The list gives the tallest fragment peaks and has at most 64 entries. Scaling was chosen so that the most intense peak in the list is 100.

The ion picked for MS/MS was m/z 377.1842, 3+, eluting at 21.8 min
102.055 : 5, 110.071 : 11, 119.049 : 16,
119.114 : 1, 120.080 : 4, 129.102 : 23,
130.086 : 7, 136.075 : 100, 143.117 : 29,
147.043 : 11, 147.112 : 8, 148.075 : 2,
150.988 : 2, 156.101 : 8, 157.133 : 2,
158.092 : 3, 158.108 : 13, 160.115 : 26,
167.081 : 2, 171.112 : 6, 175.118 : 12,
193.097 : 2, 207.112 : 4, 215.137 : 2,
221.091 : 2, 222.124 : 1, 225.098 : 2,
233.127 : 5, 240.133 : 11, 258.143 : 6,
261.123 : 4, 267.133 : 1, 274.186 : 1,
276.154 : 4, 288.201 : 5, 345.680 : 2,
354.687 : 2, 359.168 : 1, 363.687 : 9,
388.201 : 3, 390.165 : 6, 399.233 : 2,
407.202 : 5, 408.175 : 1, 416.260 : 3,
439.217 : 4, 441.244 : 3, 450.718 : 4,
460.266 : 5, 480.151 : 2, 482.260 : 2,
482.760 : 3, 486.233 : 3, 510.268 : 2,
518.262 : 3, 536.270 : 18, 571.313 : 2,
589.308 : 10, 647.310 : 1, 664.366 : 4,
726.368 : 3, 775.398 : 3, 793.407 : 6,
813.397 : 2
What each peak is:
y1 +R: 175.118
y2 +L: 288.201
y3 +Q: 416.260
y1-17: 158.092
y3-17: 399.233
Imm-E: 102.055
Imm-H: 110.071
Imm-F: 120.080
Candidate peptides:
1. NFHDAEQLR (prob. 0.90)
Formula: C48H72N16O16
Monoisotopic mass: 1128.5312 Da
Precursor error: -0.4 ppm
Share of listed intensity explained: 10%
Observed mass: 1128.531 Da
Likely also present: YGIEKPYEK, charge 3, m/z 376.20; its peaks: y1 147.112, b2 221.091, y2 276.154, y3 439.217, y4 536.270, y5 664.366, y6 793.407

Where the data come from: Digestion of the proteins employed trypsin. Acquisition instrument: Q Exactive HF.